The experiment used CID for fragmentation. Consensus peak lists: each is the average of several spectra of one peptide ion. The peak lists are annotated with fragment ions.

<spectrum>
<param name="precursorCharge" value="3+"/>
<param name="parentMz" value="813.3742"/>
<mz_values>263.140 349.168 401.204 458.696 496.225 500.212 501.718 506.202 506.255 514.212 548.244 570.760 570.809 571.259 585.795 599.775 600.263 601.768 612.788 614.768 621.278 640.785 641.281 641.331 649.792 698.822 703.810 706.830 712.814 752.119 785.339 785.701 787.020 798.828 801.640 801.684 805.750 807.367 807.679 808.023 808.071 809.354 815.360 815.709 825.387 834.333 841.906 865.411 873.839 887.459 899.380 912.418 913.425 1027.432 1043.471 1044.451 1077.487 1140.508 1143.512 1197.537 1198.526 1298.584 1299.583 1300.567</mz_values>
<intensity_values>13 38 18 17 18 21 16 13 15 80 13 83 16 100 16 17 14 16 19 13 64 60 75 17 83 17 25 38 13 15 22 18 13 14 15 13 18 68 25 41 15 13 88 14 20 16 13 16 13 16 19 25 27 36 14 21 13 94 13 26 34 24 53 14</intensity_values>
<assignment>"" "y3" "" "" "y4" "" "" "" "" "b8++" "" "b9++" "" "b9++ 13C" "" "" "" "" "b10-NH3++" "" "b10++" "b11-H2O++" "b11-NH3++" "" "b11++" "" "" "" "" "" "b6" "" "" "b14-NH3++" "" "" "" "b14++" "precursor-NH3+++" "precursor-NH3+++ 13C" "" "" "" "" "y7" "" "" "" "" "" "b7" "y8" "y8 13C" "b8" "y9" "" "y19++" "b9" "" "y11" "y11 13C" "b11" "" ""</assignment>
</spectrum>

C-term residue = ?
Residue: lysine (K).

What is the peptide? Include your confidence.
1. HFHFSENQLTGPMSESLFSDK, almost certain

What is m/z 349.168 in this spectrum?
The ion observed at m/z 349.168 is y3. It represents the last 3 residues (SDK), charge 1+.

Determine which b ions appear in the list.
b6, b7, b8, b9, b10, b11 and b14.